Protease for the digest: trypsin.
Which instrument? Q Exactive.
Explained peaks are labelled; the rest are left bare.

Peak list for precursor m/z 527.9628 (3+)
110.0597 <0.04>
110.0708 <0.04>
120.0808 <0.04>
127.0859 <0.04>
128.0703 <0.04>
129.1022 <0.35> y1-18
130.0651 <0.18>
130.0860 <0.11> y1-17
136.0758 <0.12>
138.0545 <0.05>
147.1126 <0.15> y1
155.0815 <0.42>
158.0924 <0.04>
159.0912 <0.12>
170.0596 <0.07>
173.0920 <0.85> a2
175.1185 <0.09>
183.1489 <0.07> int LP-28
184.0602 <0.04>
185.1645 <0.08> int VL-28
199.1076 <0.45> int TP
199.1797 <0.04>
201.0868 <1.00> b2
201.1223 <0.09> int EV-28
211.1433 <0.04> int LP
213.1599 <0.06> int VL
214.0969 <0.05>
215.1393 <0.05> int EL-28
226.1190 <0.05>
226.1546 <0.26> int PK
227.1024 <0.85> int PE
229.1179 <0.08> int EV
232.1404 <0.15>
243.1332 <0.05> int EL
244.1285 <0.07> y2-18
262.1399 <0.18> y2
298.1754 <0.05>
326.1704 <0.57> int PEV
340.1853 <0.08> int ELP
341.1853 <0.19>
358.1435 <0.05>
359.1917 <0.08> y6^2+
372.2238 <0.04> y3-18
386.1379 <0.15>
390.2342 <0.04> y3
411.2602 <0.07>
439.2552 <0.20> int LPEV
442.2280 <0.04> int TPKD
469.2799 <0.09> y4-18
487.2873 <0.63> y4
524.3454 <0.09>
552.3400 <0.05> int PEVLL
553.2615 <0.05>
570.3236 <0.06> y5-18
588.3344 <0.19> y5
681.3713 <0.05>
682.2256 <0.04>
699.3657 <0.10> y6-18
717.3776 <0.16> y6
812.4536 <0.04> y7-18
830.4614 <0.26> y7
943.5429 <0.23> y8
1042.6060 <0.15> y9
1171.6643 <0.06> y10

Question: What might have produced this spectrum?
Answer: AELPEVLLETPKDK
Reliability: near certain, 99%